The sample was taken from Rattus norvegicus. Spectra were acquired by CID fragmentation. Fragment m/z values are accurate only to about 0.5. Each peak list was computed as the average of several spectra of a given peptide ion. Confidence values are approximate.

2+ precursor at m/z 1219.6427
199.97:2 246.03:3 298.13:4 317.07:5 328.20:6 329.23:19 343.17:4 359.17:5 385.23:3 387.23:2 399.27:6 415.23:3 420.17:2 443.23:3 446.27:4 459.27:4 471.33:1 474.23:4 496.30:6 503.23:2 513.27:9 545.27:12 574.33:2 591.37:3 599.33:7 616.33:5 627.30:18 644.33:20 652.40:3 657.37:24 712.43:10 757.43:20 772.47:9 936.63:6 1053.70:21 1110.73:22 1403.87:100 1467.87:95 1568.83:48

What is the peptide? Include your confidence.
{"AMNLDVLLTPM[Oxidation]LGPALDLNTPGR": "99%"}

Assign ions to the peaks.
y3 (329.23); y6 (657.37); y7 (772.47); y10 (1053.70); y11 (1110.73); y14 (1467.87); y15 (1568.83); b3 (317.07); b5 (545.27); b6 (644.33); b7 (757.43); b6-NH3 (627.30); a6 (616.33)

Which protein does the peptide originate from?
Fatty-acid amide hydrolase 1 (Faah, P97612), residues 464 to 486.

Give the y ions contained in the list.
y3, y6, y7, y10, y11, y14 and y15.